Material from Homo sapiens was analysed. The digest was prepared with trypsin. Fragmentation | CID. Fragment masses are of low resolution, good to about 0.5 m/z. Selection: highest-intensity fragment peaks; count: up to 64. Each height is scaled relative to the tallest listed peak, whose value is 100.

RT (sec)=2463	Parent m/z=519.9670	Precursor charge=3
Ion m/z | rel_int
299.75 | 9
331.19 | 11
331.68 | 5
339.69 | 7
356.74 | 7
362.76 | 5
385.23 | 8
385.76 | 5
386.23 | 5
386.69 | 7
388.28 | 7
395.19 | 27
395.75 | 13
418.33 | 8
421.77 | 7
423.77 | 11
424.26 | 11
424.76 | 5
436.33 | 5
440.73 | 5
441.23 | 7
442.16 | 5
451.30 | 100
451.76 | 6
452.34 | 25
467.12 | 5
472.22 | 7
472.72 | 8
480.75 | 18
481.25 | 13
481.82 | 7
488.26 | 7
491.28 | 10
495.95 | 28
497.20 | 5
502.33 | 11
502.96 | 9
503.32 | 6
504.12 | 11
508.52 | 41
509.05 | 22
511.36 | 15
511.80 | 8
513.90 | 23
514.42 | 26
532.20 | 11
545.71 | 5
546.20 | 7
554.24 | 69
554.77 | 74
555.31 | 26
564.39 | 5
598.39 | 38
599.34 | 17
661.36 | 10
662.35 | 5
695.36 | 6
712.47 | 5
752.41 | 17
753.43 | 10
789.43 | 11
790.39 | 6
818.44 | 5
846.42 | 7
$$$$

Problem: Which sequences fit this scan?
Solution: (tmtpro)-LNEQGNFK(tmtpro)
How sure: 0.99

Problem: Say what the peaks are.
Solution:
451.30: y1
554.77: b7 2+
598.39: y2
395.19: b4 2+
513.90: y6 2+
480.75: b6 2+
599.34: y2 M+1
423.77: b5 2+
532.20: b2
789.43: b4
661.36: b3
299.75: y2 2+
418.33: b1
385.23: y4 2+
846.42: b5
790.39: b4 M+1
712.47: y3
662.35: b3 M+1

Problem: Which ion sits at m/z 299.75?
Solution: You are looking at y2 2+ at m/z 299.75, which corresponds to the last 2 residues (FK), charge 2+.

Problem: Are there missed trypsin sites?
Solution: It has none.

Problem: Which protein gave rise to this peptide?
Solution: E3 ubiquitin-protein ligase RBBP6 (RBBP6, Q7Z6E9), residues 1434 to 1441.

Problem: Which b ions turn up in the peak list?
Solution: b1, b2, b3, b4, b5, b6 and b7.